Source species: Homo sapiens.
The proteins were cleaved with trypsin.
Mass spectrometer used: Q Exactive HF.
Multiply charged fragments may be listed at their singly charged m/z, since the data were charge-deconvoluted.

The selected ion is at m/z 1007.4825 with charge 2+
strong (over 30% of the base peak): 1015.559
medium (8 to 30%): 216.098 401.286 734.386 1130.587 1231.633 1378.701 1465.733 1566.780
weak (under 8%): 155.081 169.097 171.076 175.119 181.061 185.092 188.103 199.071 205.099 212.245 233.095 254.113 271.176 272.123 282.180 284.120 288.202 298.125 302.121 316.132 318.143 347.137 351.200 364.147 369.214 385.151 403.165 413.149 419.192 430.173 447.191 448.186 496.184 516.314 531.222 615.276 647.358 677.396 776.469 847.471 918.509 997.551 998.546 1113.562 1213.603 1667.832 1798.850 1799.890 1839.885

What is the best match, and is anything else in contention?
SQMTTSFTDPAISMDLLR (99%)

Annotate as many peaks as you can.
mz,ion
1015.559,y9
216.098,b2
1231.633,y11
401.286,y3
1465.733,y13
734.386,y6
1378.701,y12
1566.780,y14
1130.587,y10
175.119,y1
1667.832,y15
347.137,b3
847.471,y7
615.276,internal PAISMD
233.095,internal MT
199.071,b2-NH3
448.186,b4
531.222,b5-H2O
430.173,b4-H2O
647.358,y5
918.509,y8
997.551,y9-H2O
169.097,internal PA
516.314,y4
205.099,internal MT-CO
271.176,y2-NH3
447.191,internal ISMD
1113.562,y10-NH3
364.147,internal FTD
288.202,y2
188.103,a2
282.180,internal PAI
369.214,internal PAIS

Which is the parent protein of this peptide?
Deoxynucleotidyltransferase terminal-interacting protein 1 (DNTTIP1, Q9H147), residues 54 to 71.

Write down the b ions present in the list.
b2, b3 and b4.